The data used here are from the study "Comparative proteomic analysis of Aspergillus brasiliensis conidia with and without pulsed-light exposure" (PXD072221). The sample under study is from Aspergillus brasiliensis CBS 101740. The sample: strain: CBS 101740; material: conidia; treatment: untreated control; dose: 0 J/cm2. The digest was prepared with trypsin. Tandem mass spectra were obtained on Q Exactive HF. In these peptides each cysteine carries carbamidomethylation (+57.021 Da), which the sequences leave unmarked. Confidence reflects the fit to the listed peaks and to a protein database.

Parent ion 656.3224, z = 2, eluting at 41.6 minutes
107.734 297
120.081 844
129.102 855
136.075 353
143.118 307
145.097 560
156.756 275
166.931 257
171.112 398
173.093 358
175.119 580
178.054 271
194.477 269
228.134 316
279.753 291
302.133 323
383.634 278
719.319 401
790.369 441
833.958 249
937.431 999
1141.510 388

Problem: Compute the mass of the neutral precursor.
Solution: Multiplying (m/z − 1.00728) by 2 gives a neutral mass of 1310.630 Da.

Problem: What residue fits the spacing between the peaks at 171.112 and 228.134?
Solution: Difference 57.022, in line with glycine (G) (residue mass 57.021).

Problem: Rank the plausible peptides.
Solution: VAGFFAENETAR [99%]

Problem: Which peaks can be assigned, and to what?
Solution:
| m/z | ion |
|---|---|
| 120.081 | immonium F |
| 143.118 | a2 |
| 145.097 | internal TA-CO |
| 171.112 | b2 |
| 173.093 | internal TA |
| 175.119 | y1 |
| 228.134 | b3 |
| 302.133 | internal ETA |
| 719.319 | y6 |
| 790.369 | y7 |
| 937.431 | y8 |
| 1141.510 | y10 |

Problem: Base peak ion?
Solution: Peak m/z 937.431 -> y8: the last 8 residues (FAENETAR), charge 1+.

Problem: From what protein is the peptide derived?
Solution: Mitochondrial import inner membrane translocase subunit TIM44 (ASPBRDRAFT_122433, A0A1L9UQH9), residues 348 to 359.